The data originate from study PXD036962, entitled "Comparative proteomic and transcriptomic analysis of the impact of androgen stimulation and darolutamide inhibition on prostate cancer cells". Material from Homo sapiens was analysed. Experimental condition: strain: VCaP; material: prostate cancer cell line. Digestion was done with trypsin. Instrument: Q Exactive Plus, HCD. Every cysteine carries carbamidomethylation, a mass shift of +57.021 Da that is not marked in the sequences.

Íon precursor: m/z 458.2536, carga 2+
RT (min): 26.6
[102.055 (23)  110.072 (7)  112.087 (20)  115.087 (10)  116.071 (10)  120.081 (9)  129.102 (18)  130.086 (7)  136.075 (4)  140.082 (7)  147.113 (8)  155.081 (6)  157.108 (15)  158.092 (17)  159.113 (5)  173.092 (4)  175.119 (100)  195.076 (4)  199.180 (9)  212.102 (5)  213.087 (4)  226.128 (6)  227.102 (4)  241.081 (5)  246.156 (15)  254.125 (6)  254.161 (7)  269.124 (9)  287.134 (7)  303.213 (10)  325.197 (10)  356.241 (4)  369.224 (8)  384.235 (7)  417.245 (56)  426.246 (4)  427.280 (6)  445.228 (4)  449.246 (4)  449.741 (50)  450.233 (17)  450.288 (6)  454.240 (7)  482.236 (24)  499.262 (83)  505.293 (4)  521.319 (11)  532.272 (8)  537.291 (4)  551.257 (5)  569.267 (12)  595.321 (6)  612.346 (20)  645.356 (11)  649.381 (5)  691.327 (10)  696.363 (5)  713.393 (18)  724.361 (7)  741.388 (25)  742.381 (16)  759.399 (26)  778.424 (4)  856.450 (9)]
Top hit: RNLDLER, 0.50; RNLDIER, 0.50
I/L variants: identical fragment masses.
Fragment assignments for the first candidate: {"immonium E": 102.055, "immonium R-NH3": 112.087, "y(1)-H2O+": 157.108, "y(1)-NH3+": 158.092, "y(1)+": 175.119, "b(2)-NH3+": 254.125, "y(2)-NH3+": 287.134, "a(3)+": 356.241, "b(3)+": 384.235, "y(3)+": 417.245, "precursor-H2O++": 449.246, "precursor-NH3++": 449.741, "b(4)-NH3+": 482.236, "b(4)+": 499.262, "y(4)+": 532.272, "b(5)-NH3+": 595.321, "b(5)+": 612.346, "y(5)+": 645.356, "a(6)+": 713.393, "b(6)-NH3+": 724.361, "b(6)+": 741.388, "y(6)+": 759.399}